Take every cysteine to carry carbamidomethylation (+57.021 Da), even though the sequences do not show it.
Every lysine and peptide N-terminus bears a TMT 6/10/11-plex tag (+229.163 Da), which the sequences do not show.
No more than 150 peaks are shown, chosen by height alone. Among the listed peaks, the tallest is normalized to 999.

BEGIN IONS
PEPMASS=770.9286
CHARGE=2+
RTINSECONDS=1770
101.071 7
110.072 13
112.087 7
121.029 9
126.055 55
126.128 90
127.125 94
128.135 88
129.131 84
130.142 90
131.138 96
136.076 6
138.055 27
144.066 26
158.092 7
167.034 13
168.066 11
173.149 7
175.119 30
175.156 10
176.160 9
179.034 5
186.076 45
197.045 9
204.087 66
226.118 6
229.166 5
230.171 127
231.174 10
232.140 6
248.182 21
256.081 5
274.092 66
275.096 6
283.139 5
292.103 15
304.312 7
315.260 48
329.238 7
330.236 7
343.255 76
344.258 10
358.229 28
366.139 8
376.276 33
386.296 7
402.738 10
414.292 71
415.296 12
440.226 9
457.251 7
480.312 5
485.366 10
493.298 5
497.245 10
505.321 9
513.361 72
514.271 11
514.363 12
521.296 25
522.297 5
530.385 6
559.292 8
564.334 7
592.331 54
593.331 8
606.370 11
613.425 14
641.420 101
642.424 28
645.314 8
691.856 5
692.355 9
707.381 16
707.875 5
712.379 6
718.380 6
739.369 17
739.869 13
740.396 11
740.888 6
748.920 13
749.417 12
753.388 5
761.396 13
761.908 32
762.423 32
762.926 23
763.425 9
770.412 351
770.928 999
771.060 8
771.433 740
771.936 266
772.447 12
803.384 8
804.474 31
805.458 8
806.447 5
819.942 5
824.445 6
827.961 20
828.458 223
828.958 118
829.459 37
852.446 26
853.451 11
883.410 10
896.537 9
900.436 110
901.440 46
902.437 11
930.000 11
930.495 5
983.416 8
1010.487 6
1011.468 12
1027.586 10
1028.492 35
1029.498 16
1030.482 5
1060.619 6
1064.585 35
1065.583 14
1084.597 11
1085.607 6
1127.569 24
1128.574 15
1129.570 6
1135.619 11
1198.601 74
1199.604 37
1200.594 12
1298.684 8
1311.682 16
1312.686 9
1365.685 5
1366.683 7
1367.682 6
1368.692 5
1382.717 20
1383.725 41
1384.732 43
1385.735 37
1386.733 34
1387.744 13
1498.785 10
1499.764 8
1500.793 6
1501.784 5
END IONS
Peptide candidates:
#1 IAVQPGTMGPQGR	0.99
PTMs: only the fixed ones
Explained intensity: 63%
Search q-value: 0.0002
From protein: Collagen type IV alpha 2 chain (Col4a2, F1M6Q3)
Species: Rattus norvegicus
Order not fixed by the main ion series: G6-T7, P10-Q11
Interpreted peaks: 101.07 Q immonium, 112.09 R-17 immonium, 126.13 reporter ion, 127.13 reporter ion, 128.14 reporter ion, 129.13 reporter ion, 130.14 reporter ion, 131.14 reporter ion, 158.09 y1-17, 175.12 y1, 230.17 cleaved tag, 231.17 cleaved tag M+1, 232.14 y2, 283.14 int. QPG, 315.26 a1, 343.26 b1, 344.26 b1 M+1, 386.30 a2, 414.29 b2, 415.30 b2 M+1, 440.23 y4-17, 457.25 y4, 485.37 a3, 497.25 y5-17, 513.36 b3, 514.27 y5, 514.36 b3 M+1, 613.43 a4, 641.42 b4, 642.42 b4 M+1, 645.31 y6, 770.93 p^2, 771.43 p^2 M+1, 771.94 p^2 M+2, 803.38 y8, 883.41 y9-17, 896.54 b7, 900.44 y9, 901.44 y9 M+1, 902.44 y9 M+2, 1010.49 y10-18, 1011.47 y10-17, 1027.59 b8, 1028.49 y10, 1029.50 y10 M+1, 1084.60 b9, 1085.61 b9 M+1, 1127.57 y11, 1128.57 y11 M+1, 1129.57 y11 M+2, 1198.60 y12, 1199.60 y12 M+1

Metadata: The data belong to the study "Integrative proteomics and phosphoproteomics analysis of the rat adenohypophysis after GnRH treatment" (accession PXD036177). The sample was taken from Rattus norvegicus. The sample: material: adenohypophysis; multiplexed conditions: negative control and GnRH (gonadorelin) treated. The enzyme used for digestion was trypsin. The spectra come from Q Exactive HF, and fragmentation was by HCD.